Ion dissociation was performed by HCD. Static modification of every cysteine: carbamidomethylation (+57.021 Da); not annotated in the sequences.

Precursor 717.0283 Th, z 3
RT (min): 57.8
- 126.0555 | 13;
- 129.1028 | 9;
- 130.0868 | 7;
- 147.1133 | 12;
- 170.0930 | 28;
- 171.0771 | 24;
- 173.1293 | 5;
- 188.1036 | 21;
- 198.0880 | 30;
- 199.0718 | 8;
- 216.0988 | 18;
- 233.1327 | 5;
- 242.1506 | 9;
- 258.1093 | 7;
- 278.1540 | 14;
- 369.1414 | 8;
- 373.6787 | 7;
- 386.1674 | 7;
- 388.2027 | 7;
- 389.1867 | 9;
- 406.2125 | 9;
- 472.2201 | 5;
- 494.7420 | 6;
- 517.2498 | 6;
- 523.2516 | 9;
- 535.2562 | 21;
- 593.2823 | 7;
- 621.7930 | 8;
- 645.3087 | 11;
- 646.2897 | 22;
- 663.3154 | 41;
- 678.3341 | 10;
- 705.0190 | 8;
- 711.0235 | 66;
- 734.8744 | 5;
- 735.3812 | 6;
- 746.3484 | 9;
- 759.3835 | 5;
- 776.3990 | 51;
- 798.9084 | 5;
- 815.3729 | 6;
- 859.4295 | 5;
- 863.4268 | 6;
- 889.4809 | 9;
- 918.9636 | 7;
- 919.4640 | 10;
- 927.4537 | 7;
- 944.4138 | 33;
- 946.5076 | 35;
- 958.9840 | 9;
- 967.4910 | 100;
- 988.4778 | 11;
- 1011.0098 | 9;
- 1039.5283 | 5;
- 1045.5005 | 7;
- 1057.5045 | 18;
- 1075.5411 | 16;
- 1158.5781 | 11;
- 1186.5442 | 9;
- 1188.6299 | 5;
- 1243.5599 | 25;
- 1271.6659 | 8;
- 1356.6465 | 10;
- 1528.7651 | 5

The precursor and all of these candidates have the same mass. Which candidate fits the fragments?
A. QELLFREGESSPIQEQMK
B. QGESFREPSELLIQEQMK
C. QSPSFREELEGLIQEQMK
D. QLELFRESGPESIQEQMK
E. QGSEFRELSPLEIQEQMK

C; QSPSFREELEGLIQEQMK.

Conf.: 99%
Peak identities: y1-H2O = 129.1028; y1-NH3 = 130.0868; y1 = 147.1133; a2 = 188.1036; b2-H2O = 198.0880; b2-NH3 = 199.0718; b2 = 216.0988; int IQ = 242.1506; int QE = 258.1093; y2 = 278.1540; int QEQ = 386.1674; y3-H2O = 388.2027; y3-NH3 = 389.1867; y3 = 406.2125; b8-H2O^2 = 472.2201; y4-H2O = 517.2498; y4 = 535.2562; b10-H2O^2 = 593.2823; b11-H2O^2 = 621.7930; y5-H2O = 645.3087; y5-NH3 = 646.2897; y5 = 663.3154; b12-H2O^2 = 678.3341; precursor-H2O^3 = 711.0235; b13-H2O^2 = 734.8744; b13-H2O^2 M+1 = 735.3812; int PSFREE = 746.3484; y6 = 776.3990; b14-H2O^2 = 798.9084; b7-NH3 = 815.3729; b15-H2O^2 = 863.4268; y7 = 889.4809; y15^2 = 918.9636; y15^2 M+1 = 919.4640; b16-H2O^2 = 927.4537; b8-NH3 = 944.4138; y8 = 946.5076; y16-NH3^2 = 958.9840; y16^2 = 967.4910; y17^2 = 1011.0098; b9-NH3 = 1057.5045; y9 = 1075.5411; b10-NH3 = 1186.5442; y10 = 1188.6299; b11-NH3 = 1243.5599; b12-NH3 = 1356.6465